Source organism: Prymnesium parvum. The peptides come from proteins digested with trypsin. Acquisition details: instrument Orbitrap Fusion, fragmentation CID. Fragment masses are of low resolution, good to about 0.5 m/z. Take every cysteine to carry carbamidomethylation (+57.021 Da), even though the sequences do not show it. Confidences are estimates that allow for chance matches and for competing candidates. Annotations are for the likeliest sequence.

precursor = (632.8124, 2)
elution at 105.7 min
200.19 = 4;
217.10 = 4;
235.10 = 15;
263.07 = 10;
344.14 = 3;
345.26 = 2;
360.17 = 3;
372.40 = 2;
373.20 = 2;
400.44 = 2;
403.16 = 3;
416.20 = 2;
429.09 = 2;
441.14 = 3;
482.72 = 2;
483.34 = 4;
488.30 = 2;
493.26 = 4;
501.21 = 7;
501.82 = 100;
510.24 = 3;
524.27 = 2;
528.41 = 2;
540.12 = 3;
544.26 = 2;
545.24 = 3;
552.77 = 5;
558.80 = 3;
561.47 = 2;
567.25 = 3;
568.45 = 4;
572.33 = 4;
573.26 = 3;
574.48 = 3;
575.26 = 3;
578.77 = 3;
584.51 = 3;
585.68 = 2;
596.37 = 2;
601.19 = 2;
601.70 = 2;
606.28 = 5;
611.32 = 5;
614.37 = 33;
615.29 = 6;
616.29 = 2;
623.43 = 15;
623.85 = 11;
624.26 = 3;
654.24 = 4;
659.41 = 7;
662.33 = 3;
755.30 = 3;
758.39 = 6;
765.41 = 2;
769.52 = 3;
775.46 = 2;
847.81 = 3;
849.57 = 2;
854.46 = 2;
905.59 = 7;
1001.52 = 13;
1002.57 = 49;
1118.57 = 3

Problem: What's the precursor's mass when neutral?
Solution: By the relation M = (m/z − 1.00728) × 2, M is 1263.610 Da.

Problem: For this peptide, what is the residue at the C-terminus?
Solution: K = lysine.

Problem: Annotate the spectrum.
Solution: y4 at 510.24, y5 at 611.32, y6 at 758.39, y8 at 1002.57, y8++ at 501.82, y9++ at 575.26, b2 at 263.07, b3 at 360.17, b5 at 654.24, b6 at 755.30, b9 at 1118.57, a2 at 235.10, precursor-H2O++ at 623.43

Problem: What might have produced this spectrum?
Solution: DFPFFTTVYK [0.99]